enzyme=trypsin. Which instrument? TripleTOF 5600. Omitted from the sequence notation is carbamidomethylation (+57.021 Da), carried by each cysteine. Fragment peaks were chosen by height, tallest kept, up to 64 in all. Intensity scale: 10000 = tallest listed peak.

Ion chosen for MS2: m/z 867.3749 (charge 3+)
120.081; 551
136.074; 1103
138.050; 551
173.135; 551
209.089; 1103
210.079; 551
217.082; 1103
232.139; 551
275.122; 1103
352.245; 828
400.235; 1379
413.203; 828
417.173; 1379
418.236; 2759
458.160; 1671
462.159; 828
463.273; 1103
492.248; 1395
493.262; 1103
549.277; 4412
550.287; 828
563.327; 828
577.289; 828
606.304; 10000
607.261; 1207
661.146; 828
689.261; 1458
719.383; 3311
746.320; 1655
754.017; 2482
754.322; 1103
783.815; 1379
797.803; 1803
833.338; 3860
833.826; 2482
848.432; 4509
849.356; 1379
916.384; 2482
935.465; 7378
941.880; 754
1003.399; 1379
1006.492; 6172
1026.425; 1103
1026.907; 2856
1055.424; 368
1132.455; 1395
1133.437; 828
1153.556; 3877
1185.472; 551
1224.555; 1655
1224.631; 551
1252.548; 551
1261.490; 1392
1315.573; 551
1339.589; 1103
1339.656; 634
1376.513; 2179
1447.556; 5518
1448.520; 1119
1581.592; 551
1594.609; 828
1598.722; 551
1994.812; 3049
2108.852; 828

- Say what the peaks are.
  232.139 = y2 +GR; 492.248 = y4 +PY; 549.277 = y5 +G; 606.304 = y6 +G; 719.383 = y7 +L; 848.432 = y8 +E; 935.465 = y9 +S; 1006.492 = y10 +A; 1153.556 = y11 +F; 577.289 = y11++; 275.122 = b2 +HH; 916.384 = b8; 1003.399 = b9 +S; 1132.455 = b10 +E; 1261.490 = b11 +E; 1376.513 = b12 +D; 1447.556 = b13 +A; 1594.609 = b14 +F; 797.803 = b14++; 833.338 = b15++ +A; 1994.812 = b18 +SEL; 1026.425 = b19++ +G; 2108.852 = b20 +G; 217.082 = internal SE; 120.081 = immonium F; 136.074 = immonium Y

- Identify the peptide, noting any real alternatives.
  {"HHGYNSGYSEEDAFASELGGPYGR": "almost certain"}

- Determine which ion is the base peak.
  m/z 606.304 corresponds to y6, i.e. the last 6 residues (GGPYGR), charge 1+.

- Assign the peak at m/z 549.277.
  Identity of m/z 549.277: y5 - the last 5 residues (GPYGR), charge 1+.

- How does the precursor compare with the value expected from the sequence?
  theoretical_mz=867.3739; error=+1.1 ppm.

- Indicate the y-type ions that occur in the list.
  y2, y4, y5, y6, y7, y8, y9, y10 and y11.